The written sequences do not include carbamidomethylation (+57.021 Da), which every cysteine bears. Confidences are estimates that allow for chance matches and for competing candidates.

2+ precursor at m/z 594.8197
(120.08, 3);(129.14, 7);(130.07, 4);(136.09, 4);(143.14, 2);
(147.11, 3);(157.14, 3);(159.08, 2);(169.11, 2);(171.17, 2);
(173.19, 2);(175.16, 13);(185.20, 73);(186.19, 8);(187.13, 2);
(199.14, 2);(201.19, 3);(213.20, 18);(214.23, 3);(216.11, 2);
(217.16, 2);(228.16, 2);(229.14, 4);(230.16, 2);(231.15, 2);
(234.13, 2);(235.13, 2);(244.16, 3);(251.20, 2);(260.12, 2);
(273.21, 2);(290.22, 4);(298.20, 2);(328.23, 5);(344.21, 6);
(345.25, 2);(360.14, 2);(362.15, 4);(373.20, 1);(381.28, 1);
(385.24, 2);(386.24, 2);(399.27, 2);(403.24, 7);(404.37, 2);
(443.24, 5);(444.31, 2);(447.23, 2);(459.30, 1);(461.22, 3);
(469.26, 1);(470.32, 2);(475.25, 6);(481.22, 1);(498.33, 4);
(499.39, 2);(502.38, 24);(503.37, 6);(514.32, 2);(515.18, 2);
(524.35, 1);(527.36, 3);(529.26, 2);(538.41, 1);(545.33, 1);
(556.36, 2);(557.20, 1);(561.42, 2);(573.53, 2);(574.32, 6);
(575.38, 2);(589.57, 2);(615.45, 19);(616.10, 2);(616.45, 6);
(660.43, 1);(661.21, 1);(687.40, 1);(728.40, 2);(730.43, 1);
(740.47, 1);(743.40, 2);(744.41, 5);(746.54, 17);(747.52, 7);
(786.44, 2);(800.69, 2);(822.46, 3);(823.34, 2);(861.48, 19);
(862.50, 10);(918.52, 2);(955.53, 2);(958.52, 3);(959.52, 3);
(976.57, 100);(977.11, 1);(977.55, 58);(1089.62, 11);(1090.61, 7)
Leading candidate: VIDDMIVLDR
Reliability: 99%
Modified residues: none
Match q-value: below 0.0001
Organism: Nitrosopumilus maritimus
Stretches of unproven order: none
Assigned peaks: 157.14 y1-H2O, 175.16 y1, 185.20 a2, 213.20 b2, 290.22 y2, 328.23 b3, 386.24 y3-NH3, 403.24 y3, 404.37 y3 iso1, 443.24 b4, 444.31 b4 iso1, 502.38 y4, 503.37 y4 iso1, 556.36 b5-H2O, 574.32 b5, 575.38 b5 iso1, 615.45 y5, 746.54 y6, 747.52 y6 iso1, 861.48 y7, 862.50 y7 iso1, 958.52 y8-H2O, 976.57 y8, 1089.62 y9, 1090.61 y9 iso1

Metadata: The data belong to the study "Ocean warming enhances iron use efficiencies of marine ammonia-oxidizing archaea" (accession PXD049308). Derived from Nitrosopumilus maritimus SCM1. Conditions of this sample: strain: SCM1; material: whole cells; medium: trace metal clean medium with 1 mM ammonia. Peptides were generated by digestion with trypsin. For these measurements the instrument was Orbitrap Fusion. The fragment scans are low resolution (about ±0.5 m/z).